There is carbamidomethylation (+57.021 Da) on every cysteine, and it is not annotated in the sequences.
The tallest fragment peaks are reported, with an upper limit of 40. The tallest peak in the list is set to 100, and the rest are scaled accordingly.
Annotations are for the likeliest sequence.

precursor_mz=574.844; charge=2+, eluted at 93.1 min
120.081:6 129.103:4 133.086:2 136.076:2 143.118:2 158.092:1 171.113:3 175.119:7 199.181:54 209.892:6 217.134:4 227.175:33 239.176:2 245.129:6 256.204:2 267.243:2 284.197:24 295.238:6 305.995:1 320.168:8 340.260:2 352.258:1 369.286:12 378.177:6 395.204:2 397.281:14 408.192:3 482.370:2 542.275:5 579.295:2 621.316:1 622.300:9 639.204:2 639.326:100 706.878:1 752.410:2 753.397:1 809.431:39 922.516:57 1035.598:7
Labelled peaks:
120.081: imm F
136.076: imm Y
143.118: internal LG-CO
158.092: y1-NH3
171.113: internal LG
175.119: y1
199.181: a2
217.134: internal PF-CO
227.175: b2
245.129: internal PF
284.197: internal LLG
320.168: y5^2+
340.260: b3
369.286: a4
378.177: y3-NH3
395.204: y3
397.281: b4
408.192: internal PFY
542.275: y4
622.300: y5-NH3
639.326: y5
752.410: y6
809.431: y7
922.516: y8
1035.598: y9
Putative peptide: ILLGIPFYGR (99%)
PTMs: none
Elemental formula: C57H89N13O12
Theoretical neutral mass: 1147.6754 Da
Explained intensity: 92%
Protein's organism: Clostridioides difficile
Observed mass: 1147.673 Da
Stretches of unproven order: Y8-G9

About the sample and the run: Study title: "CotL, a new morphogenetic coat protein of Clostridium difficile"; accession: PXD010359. Sample origin: Clostridioides difficile 630. Experimental condition: strain: 630; material: spores; extract: total spore proteins, urea 8 M. Digestion: trypsin. Data were collected with HCD fragmentation on Q Exactive HF.